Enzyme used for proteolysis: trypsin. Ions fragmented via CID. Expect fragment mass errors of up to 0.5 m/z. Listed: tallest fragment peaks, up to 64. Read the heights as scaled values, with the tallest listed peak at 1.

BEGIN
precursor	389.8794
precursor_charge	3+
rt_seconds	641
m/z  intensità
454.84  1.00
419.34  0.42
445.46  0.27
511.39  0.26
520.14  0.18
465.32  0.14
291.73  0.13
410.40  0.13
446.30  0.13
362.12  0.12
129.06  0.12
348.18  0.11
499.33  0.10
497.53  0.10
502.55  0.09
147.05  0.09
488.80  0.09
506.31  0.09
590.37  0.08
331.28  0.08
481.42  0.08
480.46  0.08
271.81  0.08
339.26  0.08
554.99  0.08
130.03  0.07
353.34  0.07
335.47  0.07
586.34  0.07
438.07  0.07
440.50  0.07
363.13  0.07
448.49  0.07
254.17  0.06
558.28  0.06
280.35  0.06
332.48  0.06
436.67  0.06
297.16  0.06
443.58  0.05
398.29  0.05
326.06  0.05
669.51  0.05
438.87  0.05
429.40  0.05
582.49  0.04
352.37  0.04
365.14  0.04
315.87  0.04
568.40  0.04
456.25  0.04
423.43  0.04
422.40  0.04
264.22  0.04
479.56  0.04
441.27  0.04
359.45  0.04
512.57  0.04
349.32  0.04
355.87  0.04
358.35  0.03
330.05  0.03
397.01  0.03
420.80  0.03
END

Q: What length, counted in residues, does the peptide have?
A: Residue count: 11.

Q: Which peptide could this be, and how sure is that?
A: RPSGTSHNALK (confidence 0.99)

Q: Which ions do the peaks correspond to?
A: b9^2 at 454.84, b8^2 at 419.34, y4 at 445.46, b10^2 at 511.39, y5^2 at 291.73, b8-H2O^2 at 410.40, b7^2 at 362.12, a1 or y1-H2O at 129.06, b5 at 499.33, y10-H2O^2 at 497.53, b10-H2O^2 at 502.55, y1 at 147.05, y10^2 at 506.31, y3 at 331.28, b6 at 586.34, b2 at 254.17, b4 at 398.29, y6 at 669.51, y5 at 582.49

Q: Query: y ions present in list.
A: y1, y3, y4, y5, y6 and y10.

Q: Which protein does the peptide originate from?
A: RIMS-binding protein 2 (Rimbp2, Q80U40, Mus musculus), residues 793 to 803; number of other genes with the same peptide: 1.

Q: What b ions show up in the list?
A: b2, b4, b5, b6, b7, b8, b9 and b10.

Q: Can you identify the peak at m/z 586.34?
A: m/z 586.34 corresponds to b6, i.e. the first 6 residues (RPSGTS), charge 1+.